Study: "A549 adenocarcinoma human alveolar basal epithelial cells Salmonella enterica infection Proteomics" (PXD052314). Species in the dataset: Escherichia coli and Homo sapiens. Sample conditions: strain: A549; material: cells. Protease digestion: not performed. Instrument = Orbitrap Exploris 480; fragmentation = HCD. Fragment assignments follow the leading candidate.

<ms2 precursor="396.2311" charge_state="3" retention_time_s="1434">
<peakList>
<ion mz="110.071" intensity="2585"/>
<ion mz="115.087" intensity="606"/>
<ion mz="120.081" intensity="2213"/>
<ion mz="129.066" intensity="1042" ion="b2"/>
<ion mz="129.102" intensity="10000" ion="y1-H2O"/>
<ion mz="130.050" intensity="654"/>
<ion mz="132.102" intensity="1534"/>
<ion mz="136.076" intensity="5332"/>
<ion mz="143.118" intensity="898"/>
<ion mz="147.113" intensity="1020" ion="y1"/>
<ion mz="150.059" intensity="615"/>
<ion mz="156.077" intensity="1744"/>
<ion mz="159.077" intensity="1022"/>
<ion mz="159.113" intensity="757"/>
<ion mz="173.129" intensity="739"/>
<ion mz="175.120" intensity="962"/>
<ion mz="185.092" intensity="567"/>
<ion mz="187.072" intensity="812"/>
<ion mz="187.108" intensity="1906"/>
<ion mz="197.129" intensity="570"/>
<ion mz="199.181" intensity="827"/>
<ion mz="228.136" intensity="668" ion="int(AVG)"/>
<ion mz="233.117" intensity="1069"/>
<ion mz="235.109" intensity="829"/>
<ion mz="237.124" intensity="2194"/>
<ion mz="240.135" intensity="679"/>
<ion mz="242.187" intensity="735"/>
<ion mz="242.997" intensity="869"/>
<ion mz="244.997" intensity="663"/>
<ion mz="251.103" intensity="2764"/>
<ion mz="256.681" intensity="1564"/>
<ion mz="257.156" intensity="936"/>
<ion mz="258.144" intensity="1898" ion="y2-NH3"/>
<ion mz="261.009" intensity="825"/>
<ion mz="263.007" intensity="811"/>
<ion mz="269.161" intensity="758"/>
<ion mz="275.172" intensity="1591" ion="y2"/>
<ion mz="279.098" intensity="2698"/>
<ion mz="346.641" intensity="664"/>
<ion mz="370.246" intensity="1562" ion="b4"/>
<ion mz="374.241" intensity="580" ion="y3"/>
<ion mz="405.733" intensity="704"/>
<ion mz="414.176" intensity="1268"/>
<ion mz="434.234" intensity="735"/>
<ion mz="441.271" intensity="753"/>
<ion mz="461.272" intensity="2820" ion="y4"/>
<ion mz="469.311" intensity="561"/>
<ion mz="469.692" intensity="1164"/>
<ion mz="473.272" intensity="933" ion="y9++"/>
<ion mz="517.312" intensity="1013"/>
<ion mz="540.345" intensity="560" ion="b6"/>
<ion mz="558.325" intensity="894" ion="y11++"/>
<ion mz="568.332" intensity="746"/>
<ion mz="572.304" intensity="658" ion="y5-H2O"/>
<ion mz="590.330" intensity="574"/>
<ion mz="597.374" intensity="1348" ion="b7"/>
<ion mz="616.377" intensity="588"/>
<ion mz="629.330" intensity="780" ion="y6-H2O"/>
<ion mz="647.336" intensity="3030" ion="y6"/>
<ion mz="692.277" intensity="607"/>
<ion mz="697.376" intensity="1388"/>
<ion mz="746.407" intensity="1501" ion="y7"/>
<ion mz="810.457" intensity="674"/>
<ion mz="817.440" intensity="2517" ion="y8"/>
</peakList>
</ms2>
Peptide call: AGLKAVGESVQK [99%]
Calculated monoisotopic mass: 1185.6717 Da
Precursor mass error: -0.2 ppm
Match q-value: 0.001
Measured neutral mass: 1185.671 Da